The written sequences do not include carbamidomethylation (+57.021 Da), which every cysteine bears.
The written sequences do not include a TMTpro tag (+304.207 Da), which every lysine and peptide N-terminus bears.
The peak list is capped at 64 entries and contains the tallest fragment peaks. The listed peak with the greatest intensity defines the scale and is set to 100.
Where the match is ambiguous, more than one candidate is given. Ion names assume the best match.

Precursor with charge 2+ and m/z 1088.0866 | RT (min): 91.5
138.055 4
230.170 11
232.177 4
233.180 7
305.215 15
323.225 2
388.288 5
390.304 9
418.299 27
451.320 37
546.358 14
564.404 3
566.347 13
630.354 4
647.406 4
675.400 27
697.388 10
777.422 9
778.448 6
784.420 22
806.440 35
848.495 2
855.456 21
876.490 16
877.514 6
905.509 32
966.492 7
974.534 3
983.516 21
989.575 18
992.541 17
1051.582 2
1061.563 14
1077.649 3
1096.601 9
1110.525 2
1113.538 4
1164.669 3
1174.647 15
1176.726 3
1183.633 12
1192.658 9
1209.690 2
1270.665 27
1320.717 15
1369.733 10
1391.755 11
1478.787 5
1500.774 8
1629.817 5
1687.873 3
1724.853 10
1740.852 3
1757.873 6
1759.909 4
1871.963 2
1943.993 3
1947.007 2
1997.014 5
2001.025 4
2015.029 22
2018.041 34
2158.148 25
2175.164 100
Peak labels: y1 +K 451.32, y2 +D 566.35, y3 +M 697.39, y4 +S 784.42, y5 +A 855.46, y6 +Q 983.52, y7 +I 1096.60, y8 +S 1183.63, y9 +S 1270.67, y10 +V 1369.73, y11 +M 1500.77, y12 +E 1629.82, y13 +Q 1757.87, b1 +L 418.30, b2 +Q 546.36, b3 +E 675.40, b4 +M 806.44, b5 +V 905.51, b6 +S 992.54, b8 +SI 1192.66, b9 +Q 1320.72, b10 +A 1391.76, b11 +S 1478.79, b13 +MD 1724.85, y6-17 966.49, y13-17 1740.85, b6-18 974.53, b7-18 1061.56, b8-18 1174.65, a1 390.30, a3 647.41, a4 778.45, a5 877.51, a8 1164.67, parent 2175.16, whole tag 305.22
Candidate sequences:
* LQEMVSSIQASMDK (99%)
Mods: only the fixed ones
Formula: C80[13C]14H161N19[15N]4O30S2
Monoisotopic mass: 2174.1572 Da
Mass error: +0.7 ppm
Cleavages seen: 13 of 13
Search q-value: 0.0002
Protein: Deubiquitinating protein VCPIP1 (Vcpip1, Q8CF97)
Measured neutral mass: 2174.159 Da
Order not fixed by the main ion series: none

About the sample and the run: Taxon: Rattus norvegicus. Recorded for this sample: material: hippocampus; time: aged (70 weeks old at start); tmt mix: ethanol gavage and water gavage rats; fraction: 14. Digestion protease: trypsin. The mass spectrometer was Q Exactive HF.